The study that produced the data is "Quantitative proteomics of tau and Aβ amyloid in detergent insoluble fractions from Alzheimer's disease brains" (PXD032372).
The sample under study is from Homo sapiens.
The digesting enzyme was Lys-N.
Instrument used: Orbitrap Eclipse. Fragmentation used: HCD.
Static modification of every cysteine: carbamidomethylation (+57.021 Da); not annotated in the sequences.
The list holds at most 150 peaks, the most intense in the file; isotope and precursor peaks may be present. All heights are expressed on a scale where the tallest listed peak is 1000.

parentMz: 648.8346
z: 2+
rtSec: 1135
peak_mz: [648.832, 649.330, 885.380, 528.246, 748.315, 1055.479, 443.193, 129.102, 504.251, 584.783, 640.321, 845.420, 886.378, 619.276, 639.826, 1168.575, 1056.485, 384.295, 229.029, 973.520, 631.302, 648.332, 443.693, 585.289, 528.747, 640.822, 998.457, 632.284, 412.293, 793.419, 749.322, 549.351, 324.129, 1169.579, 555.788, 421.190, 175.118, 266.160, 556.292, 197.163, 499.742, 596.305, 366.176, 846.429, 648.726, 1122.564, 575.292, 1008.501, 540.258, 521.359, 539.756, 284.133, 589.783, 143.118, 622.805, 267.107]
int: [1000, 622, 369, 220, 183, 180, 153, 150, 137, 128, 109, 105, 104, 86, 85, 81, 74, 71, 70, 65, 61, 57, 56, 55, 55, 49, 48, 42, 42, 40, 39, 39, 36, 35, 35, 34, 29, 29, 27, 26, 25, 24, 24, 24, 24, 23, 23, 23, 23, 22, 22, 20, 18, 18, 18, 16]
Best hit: KLGIHEDSQNR
Assignment confidence: 99%
Elemental formula: C53H89N19O19
Theoretical neutral mass: 1295.6582 Da
Matched intensity: 81%
Cleavages seen: 9 of 10
Protein's organism: Homo sapiens
Observed mass: 1295.655 Da
Stretches of unproven order: S8-Q9
Annotated peaks: prec(2+) = 648.832, prec(2+) 13C = 649.330, y7 = 885.380, y9(2+) = 528.246, y6 = 748.315, y9 = 1055.479, y7(2+) = 443.193, y4 = 504.251, y10(2+) = 584.783, prec-17(2+) = 640.321, y7 13C = 886.378, y5 = 619.276, prec-18(2+) = 639.826, y10 = 1168.575, y9 13C = 1056.485, a4 = 384.295, y7(2+) 13C = 443.693, y10(2+) 13C = 585.289, y9(2+) 13C = 528.747, prec-17(2+) 13C = 640.822, y8 = 998.457, b4 = 412.293, b7 = 793.419, y6 13C = 749.322, b5 = 549.351, y10 13C = 1169.579, y1 = 175.118, y8(2+) = 499.742, b10 = 1122.564, b9 = 1008.501, HE internal = 267.107